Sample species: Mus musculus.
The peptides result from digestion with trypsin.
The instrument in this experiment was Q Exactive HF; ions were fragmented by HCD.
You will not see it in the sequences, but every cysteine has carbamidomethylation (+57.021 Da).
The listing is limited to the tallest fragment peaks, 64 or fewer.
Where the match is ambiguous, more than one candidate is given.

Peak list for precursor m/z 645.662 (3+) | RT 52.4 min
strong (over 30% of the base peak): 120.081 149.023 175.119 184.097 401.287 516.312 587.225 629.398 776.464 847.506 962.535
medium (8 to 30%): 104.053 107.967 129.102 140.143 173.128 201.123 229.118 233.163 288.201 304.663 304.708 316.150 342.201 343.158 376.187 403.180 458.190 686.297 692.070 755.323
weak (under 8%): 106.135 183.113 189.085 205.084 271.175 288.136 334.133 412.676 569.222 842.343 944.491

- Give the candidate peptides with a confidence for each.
  K[Succinyl]NDEVSSLDAFLDLIR
Assignment confidence: 99%

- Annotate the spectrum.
  120.081 (imm F); 629.398 (y5+); 776.464 (y6+); 516.312 (y4+); 401.287 (y3+); 587.225 (b4+); 175.119 (y1+); 962.535 (y8+); 847.506 (y7+); 201.123 (a1+); 316.150 (int EVS); 686.297 (b5+); 343.158 (b2+); 288.201 (y2+); 229.118 (int EV); 458.190 (b3+); 403.180 (int EVSS); 376.187 (int FLD); 755.323 (b6-H2O+); 342.201 (int LDL); 842.343 (b7-H2O+); 569.222 (b4-H2O+); 271.175 (y2-NH3+)

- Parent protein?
  Excitatory amino acid transporter 2 (Slc1a2, P43006), residues 158 to 173.

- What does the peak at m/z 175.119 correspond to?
  Ion y1+ is the peak at m/z 175.119: the last residue (R), charge 1+.